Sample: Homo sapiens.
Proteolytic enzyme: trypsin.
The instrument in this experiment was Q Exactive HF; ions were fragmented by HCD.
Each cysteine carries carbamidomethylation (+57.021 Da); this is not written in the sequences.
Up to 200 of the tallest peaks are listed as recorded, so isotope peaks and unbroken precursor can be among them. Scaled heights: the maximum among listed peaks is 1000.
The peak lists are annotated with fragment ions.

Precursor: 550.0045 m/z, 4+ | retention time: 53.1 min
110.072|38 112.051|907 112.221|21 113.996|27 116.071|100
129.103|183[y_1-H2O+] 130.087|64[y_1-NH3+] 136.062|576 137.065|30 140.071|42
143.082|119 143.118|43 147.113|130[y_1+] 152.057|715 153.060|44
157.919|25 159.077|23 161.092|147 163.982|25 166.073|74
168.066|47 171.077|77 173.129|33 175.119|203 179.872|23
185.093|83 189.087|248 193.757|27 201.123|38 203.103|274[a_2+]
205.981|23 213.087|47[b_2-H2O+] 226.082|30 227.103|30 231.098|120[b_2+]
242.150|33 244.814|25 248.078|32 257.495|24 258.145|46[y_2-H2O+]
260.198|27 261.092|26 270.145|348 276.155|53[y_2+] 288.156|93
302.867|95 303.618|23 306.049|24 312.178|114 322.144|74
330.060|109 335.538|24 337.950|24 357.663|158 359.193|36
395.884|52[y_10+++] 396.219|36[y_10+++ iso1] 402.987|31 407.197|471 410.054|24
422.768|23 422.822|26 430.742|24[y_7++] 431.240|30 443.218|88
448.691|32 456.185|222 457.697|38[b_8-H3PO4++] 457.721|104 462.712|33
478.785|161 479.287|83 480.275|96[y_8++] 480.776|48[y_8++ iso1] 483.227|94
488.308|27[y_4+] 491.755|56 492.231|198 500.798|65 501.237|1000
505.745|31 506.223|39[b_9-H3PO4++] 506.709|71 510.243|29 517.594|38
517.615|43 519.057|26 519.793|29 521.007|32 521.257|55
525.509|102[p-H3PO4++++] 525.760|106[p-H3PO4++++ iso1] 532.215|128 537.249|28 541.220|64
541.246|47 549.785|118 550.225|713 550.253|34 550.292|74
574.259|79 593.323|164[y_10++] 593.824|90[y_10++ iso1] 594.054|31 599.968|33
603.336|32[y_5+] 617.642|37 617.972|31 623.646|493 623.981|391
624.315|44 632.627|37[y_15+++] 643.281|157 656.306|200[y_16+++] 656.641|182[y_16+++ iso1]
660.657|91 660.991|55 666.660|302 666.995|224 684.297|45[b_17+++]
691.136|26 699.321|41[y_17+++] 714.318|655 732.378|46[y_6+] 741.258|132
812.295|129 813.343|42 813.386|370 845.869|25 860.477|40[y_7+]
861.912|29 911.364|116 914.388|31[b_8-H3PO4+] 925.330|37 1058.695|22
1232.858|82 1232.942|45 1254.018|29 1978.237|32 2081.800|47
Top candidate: TEAREES[Phospho]EPEVKEDVIEK
Estimated probability: 85%
Mods: phosphorylation on S7
Formula: C88H146N23O40P
Calculated mass: 2195.9835 Da
Matched intensity: 15%
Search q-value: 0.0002
Organism: Homo sapiens
Precursor neutral mass: 2195.989 Da